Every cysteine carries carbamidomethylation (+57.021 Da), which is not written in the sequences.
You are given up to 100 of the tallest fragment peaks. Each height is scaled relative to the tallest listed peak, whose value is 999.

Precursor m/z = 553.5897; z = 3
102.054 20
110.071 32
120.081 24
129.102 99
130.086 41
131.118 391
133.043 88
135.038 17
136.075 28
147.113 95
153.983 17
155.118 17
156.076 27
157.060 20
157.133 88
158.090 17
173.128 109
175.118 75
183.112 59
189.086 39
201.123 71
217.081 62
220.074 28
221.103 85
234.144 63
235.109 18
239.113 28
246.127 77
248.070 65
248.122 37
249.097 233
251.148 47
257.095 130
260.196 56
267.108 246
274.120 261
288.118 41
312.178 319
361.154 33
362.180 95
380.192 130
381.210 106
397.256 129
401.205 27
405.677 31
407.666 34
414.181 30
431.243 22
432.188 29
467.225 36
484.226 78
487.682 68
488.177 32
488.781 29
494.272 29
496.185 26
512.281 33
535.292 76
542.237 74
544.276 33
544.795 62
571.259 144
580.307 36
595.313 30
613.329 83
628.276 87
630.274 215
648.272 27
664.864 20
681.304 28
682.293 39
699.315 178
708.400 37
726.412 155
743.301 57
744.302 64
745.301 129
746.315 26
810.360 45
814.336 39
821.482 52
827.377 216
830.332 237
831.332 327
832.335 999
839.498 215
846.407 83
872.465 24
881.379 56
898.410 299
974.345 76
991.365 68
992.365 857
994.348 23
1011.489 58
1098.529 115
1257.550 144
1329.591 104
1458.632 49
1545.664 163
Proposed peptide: ISEACSLAQQSGDHR (0.99)
Modified residues: only the fixed ones
Theoretical neutral mass: 1657.7478 Da
Mass error: -0.3 ppm
Order taken from the database: G12-D13
Interpreted peaks:
- y1, 175.118
- y2, 312.178
- y4, 484.226
- y5, 571.259
- y6, 699.315
- y7, 827.377
- y8, 898.410
- y9, 1011.489
- y10, 1098.529
- y12, 1329.591
- y13, 1458.632
- y14, 1545.664
- b2, 201.123
- b4, 401.205
- b6, 648.272
- y1-NH3, 158.090
- y6-H2O, 681.304
- y6-NH3, 682.293
- y7-NH3++, 405.677
- y8-NH3, 881.379
- b2-H2O, 183.112
- a2, 173.128
- SEA internal, 288.118
- CSL internal, 361.154
- ACSL internal, 432.188
- Imm-E, 102.054
- Imm-H, 110.071
- Imm-C(cam), 133.043

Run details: Cell lysate digested and fractionated offline (about 48 fractions); fractions analysed by LC-MS/MS on an Orbitrap Fusion Lumos, processed with MaxQuant. Digest: trypsin. Instrument | Orbitrap Fusion Lumos.